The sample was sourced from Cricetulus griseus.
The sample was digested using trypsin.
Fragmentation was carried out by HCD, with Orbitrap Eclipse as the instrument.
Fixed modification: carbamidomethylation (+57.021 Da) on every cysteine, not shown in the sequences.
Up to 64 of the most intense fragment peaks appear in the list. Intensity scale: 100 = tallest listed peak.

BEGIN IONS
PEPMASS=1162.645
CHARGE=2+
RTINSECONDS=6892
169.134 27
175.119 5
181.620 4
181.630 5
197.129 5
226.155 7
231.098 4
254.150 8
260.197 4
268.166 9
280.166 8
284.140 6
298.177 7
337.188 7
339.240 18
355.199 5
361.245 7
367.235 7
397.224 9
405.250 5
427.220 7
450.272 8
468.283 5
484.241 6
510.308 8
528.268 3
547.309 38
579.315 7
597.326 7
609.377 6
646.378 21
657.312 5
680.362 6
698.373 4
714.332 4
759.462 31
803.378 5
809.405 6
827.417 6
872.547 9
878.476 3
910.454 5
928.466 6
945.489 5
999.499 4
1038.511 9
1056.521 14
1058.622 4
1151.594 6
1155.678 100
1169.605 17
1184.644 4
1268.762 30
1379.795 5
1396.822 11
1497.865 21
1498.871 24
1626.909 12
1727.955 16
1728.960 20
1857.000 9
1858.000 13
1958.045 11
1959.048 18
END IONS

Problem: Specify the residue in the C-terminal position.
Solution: Lysine (K)

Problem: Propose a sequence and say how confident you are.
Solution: LGPVTETETQLPWILVGETLK
Probability correct: 99%
Other candidates: none in contention

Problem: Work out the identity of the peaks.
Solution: {"169.134": "internal-PV-CO", "197.129": "internal-PV", "231.098": "internal-TE", "254.150": "internal-GPV", "260.197": "y2", "268.166": "b3", "280.166": "internal-PVT-H2O", "284.140": "internal-PW", "298.177": "internal-PVT", "339.240": "a4", "355.199": "internal-GPVT", "361.245": "y3", "367.235": "b4", "397.224": "internal-LPW", "427.220": "internal-PVTE", "450.272": "b5-H2O", "468.283": "b5", "510.308": "internal-LPWI", "528.268": "internal-PVTET", "547.309": "y5", "579.315": "b6-H2O", "597.326": "b6", "609.377": "internal-PWILV", "646.378": "y6", "657.312": "internal-PVTETE", "680.362": "b7-H2O", "698.373": "b7", "759.462": "y7", "809.405": "b8-H2O", "827.417": "b8", "872.547": "y8", "910.454": "b9-H2O", "928.466": "b9", "1038.511": "b10-H2O", "1056.521": "b10", "1058.622": "y9", "1151.594": "b11-H2O", "1155.678": "y10", "1169.605": "b11", "1268.762": "y11", "1379.795": "y12-NH3", "1396.822": "y12", "1497.865": "y13", "1498.871": "y13 M+1", "1626.909": "y14", "1727.955": "y15", "1728.960": "y15 M+1", "1857.000": "y16", "1858.000": "y16 M+1", "1958.045": "y17", "1959.048": "y17 M+1"}

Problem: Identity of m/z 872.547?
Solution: The signal at m/z 872.547 corresponds to y8, namely the last 8 residues (ILVGETLK), charge 1+.

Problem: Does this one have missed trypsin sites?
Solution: No missed sites.

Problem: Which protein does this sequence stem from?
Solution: Putative small subunit processome component 20 like protein (H671_1g1908, A0A061IKS1), residues 254 to 274; it is shared, with other genes numbering 1.

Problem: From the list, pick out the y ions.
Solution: y2, y3, y5, y6, y7, y8, y9, y10, y11, y12, y13, y14, y15, y16 and y17.